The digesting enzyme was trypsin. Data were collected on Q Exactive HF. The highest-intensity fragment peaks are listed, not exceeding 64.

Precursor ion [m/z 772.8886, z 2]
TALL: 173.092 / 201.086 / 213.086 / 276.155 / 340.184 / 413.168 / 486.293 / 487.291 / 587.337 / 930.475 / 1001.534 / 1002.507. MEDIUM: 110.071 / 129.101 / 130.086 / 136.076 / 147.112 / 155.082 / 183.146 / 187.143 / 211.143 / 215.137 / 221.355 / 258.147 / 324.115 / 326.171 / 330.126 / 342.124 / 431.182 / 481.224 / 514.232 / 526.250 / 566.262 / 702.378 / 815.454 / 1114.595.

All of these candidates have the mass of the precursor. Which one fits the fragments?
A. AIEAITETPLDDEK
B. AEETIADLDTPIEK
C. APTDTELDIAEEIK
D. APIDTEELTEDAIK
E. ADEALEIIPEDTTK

AEETIADLDTPIEK, option B.

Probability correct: 0.99
Peak identities: 129.101 y1-H2O; 130.086 y1-NH3; 147.112 y1; 173.092 a2; 187.143 int. TI-CO; 201.086 b2; 211.143 int. PI; 215.137 int. TI; 258.147 y2-H2O; 276.155 y2; 330.126 b3; 340.184 int. PIE; 413.168 b4-H2O; 431.182 b4; 486.293 y4; 526.250 b5-H2O; 587.337 y5; 702.378 y6; 815.454 y7; 930.475 y8; 1001.534 y9; 1114.595 y10